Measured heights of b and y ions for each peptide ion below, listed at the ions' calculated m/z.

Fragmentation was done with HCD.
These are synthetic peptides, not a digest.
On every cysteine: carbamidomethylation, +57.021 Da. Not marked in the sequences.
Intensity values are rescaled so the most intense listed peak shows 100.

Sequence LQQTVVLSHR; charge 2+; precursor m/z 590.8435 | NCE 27
peak 175.119 8 = y1
peak 242.150 72 = b2
peak 312.178 7 = y2
peak 370.208 17 = b3
peak 399.210 26 = y3
peak 470.272 24 = y8++
peak 471.256 8 = b4
peak 512.294 31 = y4
peak 534.301 17 = y9++
peak 570.325 7 = b5
peak 611.362 60 = y5
peak 669.393 4 = b6
peak 710.431 31 = y6
peak 782.477 2 = b7
peak 811.478 54 = y7
peak 939.537 100 = y8
peak 1067.596 1 = y9

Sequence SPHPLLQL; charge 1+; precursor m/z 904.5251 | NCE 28
peak 260.160 10 = y2
peak 322.151 37 = b3
peak 373.245 7 = y3
peak 419.204 6 = b4
peak 486.329 4 = y4
peak 532.288 14 = b5
peak 583.381 84 = y5
peak 645.372 39 = b6
peak 720.440 100 = y6
peak 773.430 30 = b7

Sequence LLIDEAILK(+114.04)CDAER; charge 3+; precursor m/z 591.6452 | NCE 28
peak 175.119 10 = y1
peak 227.175 67 = b2
peak 340.259 3 = b3
peak 375.199 13 = y3
peak 446.701 14 = y6++
peak 455.286 5 = b4
peak 490.226 14 = y4
peak 503.243 22 = y7++
peak 559.785 22 = y8++
peak 595.303 12 = y9++
peak 650.256 59 = y5
peak 655.366 14 = b6
peak 659.825 16 = y10++
peak 717.338 52 = y11++
peak 768.450 5 = b7
peak 773.880 100 = y12++
peak 830.422 25 = y13++
peak 892.394 60 = y6
peak 1005.478 80 = y7
peak 1118.562 25 = y8
peak 1189.599 9 = y9
peak 1318.642 4 = y10
peak 1433.669 4 = y11

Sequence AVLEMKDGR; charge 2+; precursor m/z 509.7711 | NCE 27
peak 171.113 31 = b2
peak 175.119 2 = y1
peak 232.140 38 = y2
peak 284.197 13 = b3
peak 303.655 4 = y5++
peak 347.167 9 = y3
peak 368.176 8 = y6++
peak 413.239 10 = b4
peak 424.718 100 = y7++
peak 474.253 18 = y8++
peak 475.262 16 = y4
peak 544.280 2 = b5
peak 606.303 33 = y5
peak 735.345 36 = y6
peak 787.402 21 = b7
peak 848.429 47 = y7

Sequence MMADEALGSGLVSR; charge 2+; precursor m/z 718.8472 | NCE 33
peak 175.119 7 = y1
peak 262.151 10 = y2
peak 263.088 34 = b2
peak 334.125 12 = b3
peak 361.219 6 = y3
peak 449.152 9 = b4
peak 474.303 3 = y4
peak 531.325 13 = y5
peak 578.195 3 = b5
peak 618.357 17 = y6
peak 649.232 5 = b6
peak 675.378 100 = y7
peak 788.462 55 = y8
peak 859.500 42 = y9
peak 988.542 25 = y10
peak 1103.569 28 = y11
peak 1174.606 49 = y12
peak 1305.647 6 = y13

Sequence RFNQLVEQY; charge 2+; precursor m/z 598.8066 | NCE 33
peak 182.081 38 = y1
peak 273.643 9 = b4++
peak 304.177 2 = b2
peak 310.140 10 = y2
peak 330.185 10 = b5++
peak 379.719 4 = b6++
peak 418.220 6 = b3
peak 439.182 2 = y3
peak 546.278 54 = b4
peak 659.362 79 = b5
peak 758.431 100 = b6
peak 887.473 77 = b7
peak 1015.532 22 = b8

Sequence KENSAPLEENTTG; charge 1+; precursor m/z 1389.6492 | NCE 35
peak 258.145 6 = b2
peak 278.135 2 = y3
peak 372.188 8 = b3
peak 392.178 2 = y4
peak 459.220 3 = b4
peak 521.220 4 = y5
peak 530.257 42 = b5
peak 627.310 8 = b6
peak 650.263 5 = y6
peak 740.394 24 = b7
peak 763.347 1 = y7
peak 860.400 100 = y8
peak 869.436 28 = b8
peak 931.437 10 = y9
peak 998.479 22 = b9
peak 1018.469 2 = y10
peak 1112.522 12 = b10
peak 1132.512 1 = y11
peak 1213.570 6 = b11
peak 1314.617 5 = b12

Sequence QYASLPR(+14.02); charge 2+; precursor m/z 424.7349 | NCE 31
peak 189.135 13 = y1
peak 286.187 44 = y2
peak 292.129 3 = b2
peak 363.166 2 = b3
peak 399.271 19 = y3
peak 486.303 64 = y4
peak 557.341 100 = y5
peak 720.404 12 = y6

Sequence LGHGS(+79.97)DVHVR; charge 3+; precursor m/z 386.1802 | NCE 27
peak 171.113 5 = b2
peak 175.119 16 = y1
peak 206.127 55 = y3++
peak 255.661 100 = y4++
peak 274.187 35 = y2
peak 308.172 10 = b3
peak 365.193 2 = b4
peak 411.246 37 = y3
peak 425.184 2 = y7++
peak 493.714 8 = y8++
peak 510.315 7 = y4
peak 522.225 6 = y9++
peak 625.342 3 = y5
peak 647.219 8 = b6
peak 746.287 1 = b7
peak 849.361 2 = y7

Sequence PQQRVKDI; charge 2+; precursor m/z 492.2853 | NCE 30
peak 132.102 14 = y1
peak 226.119 44 = b2
peak 247.129 22 = y2
peak 369.224 65 = b6++
peak 375.224 23 = y3
peak 426.738 100 = b7++
peak 609.347 16 = b5
peak 737.442 39 = b6
peak 758.452 72 = y6
peak 852.469 10 = b7
peak 886.510 39 = y7

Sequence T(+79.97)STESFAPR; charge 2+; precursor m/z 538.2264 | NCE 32
peak 175.119 7 = y1
peak 269.053 1 = b2
peak 272.172 26 = y2
peak 343.209 28 = y3
peak 490.277 39 = y4
peak 577.309 100 = y5
peak 706.352 41 = y6
peak 807.400 8 = y7
peak 894.432 5 = y8

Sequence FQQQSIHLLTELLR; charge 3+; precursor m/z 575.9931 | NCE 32
peak 175.119 30 = y1
peak 276.134 76 = b2
peak 288.203 8 = y2
peak 401.287 19 = y3
peak 404.193 11 = b3
peak 435.217 14 = b7++
peak 497.806 73 = y8++
peak 530.330 19 = y4
peak 532.251 5 = b4
peak 554.348 5 = y9++
peak 597.864 30 = y10++
peak 619.283 3 = b5
peak 631.377 76 = y5
peak 661.893 19 = y11++
peak 725.922 43 = y12++
peak 744.461 100 = y6
peak 789.952 16 = y13++
peak 857.545 84 = y7
peak 994.604 76 = y8
peak 1107.688 8 = y9
peak 1194.720 16 = y10

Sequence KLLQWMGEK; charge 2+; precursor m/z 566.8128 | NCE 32
peak 147.113 34 = y1
peak 242.186 15 = b2
peak 276.155 6 = y2
peak 333.177 34 = y3
peak 355.270 9 = b3
peak 429.239 1 = b7++
peak 464.217 30 = y4
peak 483.329 3 = b4
peak 650.297 43 = y5
peak 669.408 4 = b5
peak 778.355 30 = y6
peak 800.449 4 = b6
peak 857.470 4 = b7
peak 891.439 100 = y7
peak 986.513 10 = b8
peak 1004.523 58 = y8

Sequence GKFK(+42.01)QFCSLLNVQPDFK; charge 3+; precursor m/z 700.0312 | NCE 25
peak 147.113 5 = y1
peak 186.124 21 = b2
peak 294.181 24 = y2
peak 316.182 1 = b5++
peak 367.198 3 = y6++
peak 389.716 7 = b6++
peak 409.208 3 = y3
peak 424.219 4 = y7++
peak 469.731 5 = b7++
peak 480.761 13 = y8++
peak 503.298 10 = b4
peak 506.261 88 = y4
peak 513.247 7 = b8++
peak 569.789 17 = b9++
peak 580.819 2 = y10++
peak 626.331 14 = b10++
peak 631.356 14 = b5
peak 634.320 32 = y5
peak 660.834 3 = y11++
peak 683.353 12 = b11++
peak 732.887 21 = b12++
peak 733.388 56 = y6
peak 778.425 12 = b6
peak 796.916 5 = b13++
peak 847.431 100 = y7
peak 938.455 7 = b7
peak 960.515 60 = y8
peak 1025.487 18 = b8
peak 1073.599 7 = y9
peak 1138.571 27 = b9
peak 1160.631 10 = y10
peak 1251.655 8 = b10
peak 1320.662 1 = y11
peak 1365.698 2 = b11